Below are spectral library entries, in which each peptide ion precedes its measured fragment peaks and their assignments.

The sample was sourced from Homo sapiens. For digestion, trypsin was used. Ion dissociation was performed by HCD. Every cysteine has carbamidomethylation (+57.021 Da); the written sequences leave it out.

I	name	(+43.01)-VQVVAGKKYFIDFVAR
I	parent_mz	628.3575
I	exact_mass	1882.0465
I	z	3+
mz:136.075 ab:484 "imm Y"
mz:143.080 ab:192 "b1"
mz:173.127 ab:179
mz:173.309 ab:88
mz:175.117 ab:131 "y1"
mz:186.122 ab:233 "internal-GK"
mz:200.137 ab:127 "internal-QV-CO"
mz:201.121 ab:145
mz:215.137 ab:114
mz:228.133 ab:510 "internal-QV"
mz:240.133 ab:111
mz:257.158 ab:129 "internal-AGK"
mz:271.138 ab:487 "b2"
mz:271.938 ab:114
mz:283.143 ab:119
mz:288.133 ab:210
mz:366.148 ab:999
mz:443.006 ab:129
mz:492.289 ab:516 "y4"
mz:607.321 ab:457
mz:608.315 ab:205
mz:626.396 ab:804
mz:640.314 ab:199
mz:672.371 ab:237 "y11²⁺"
mz:675.399 ab:156
mz:707.897 ab:582 "y12²⁺"
mz:757.419 ab:259 "y13²⁺"
mz:790.828 ab:179
mz:807.968 ab:188
mz:1030.529 ab:297 "y8"
mz:1158.640 ab:200
mz:1159.619 ab:245
mz:1779.194 ab:183
mz:1907.711 ab:194
//
Assignment confidence: very high

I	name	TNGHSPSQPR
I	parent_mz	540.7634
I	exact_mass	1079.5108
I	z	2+
mz:102.055 ab:173
mz:110.072 ab:452 "imm H"
mz:112.087 ab:129 "imm R-NH3"
mz:129.066 ab:125
mz:129.102 ab:585
mz:130.087 ab:136
mz:147.113 ab:235
mz:167.093 ab:153 "internal-GH-CO"
mz:175.119 ab:387 "y1"
mz:195.088 ab:204 "internal-GH"
mz:216.098 ab:104 "b2"
mz:237.134 ab:82
mz:244.164 ab:165
mz:255.146 ab:81 "y2-NH3"
mz:262.141 ab:91
mz:272.172 ab:190 "y2"
mz:282.120 ab:85 "internal-GHS"
mz:346.183 ab:89
mz:365.159 ab:129
mz:382.184 ab:205 "a4"
mz:395.701 ab:171 "y7-H2O²⁺"
mz:404.707 ab:274 "y7²⁺"
mz:410.178 ab:165 "b4"
mz:415.698 ab:85
mz:424.211 ab:126 "y8-H2O²⁺"
mz:427.579 ab:113
mz:433.217 ab:150 "y8²⁺"
mz:480.186 ab:99 "b5-NH3"
mz:486.717 ab:96
mz:490.240 ab:101 "y9²⁺"
mz:495.724 ab:109
mz:497.208 ab:159 "b5"
mz:519.294 ab:94
mz:523.243 ab:157
mz:531.759 ab:316 "parent-H2O²⁺"
mz:579.325 ab:84
mz:584.316 ab:999 "y5"
mz:671.346 ab:873 "y6"
mz:808.402 ab:108 "y7"
mz:865.439 ab:151
//
Assignment confidence: very high

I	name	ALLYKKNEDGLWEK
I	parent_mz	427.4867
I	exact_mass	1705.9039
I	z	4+
mz:129.103 ab:595 "y1-H2O"
mz:130.066 ab:134
mz:130.087 ab:235 "y1-NH3"
mz:132.082 ab:74
mz:136.077 ab:369 "imm Y"
mz:147.114 ab:304 "y1"
mz:157.135 ab:999 "a2"
mz:159.093 ab:445 "imm W"
mz:170.061 ab:195
mz:185.130 ab:384 "b2"
mz:199.182 ab:190
mz:216.103 ab:104
mz:223.109 ab:222 "y3-NH3²⁺"
mz:225.104 ab:62
mz:240.136 ab:133
mz:249.162 ab:343
mz:258.147 ab:375 "y2-H2O"
mz:276.157 ab:197 "y2"
mz:292.168 ab:104 "internal-YK"
mz:298.215 ab:88 "b3"
mz:299.105 ab:103
mz:316.132 ab:155 "internal-WE"
mz:407.269 ab:110
mz:460.749 ab:67
mz:462.238 ab:705 "y3"
mz:508.281 ab:207
mz:508.606 ab:75
mz:517.292 ab:237
mz:559.782 ab:79 "y9²⁺"
mz:615.318 ab:111 "y5-NH3"
mz:623.830 ab:164 "y10²⁺"
mz:632.346 ab:197 "y5"
mz:672.336 ab:139
mz:705.361 ab:155 "y11²⁺"
mz:747.372 ab:64 "y6"
mz:785.422 ab:73
mz:835.402 ab:146
mz:948.485 ab:187
mz:990.461 ab:105 "y8"
mz:1118.555 ab:88 "y9"
//
Assignment confidence: very high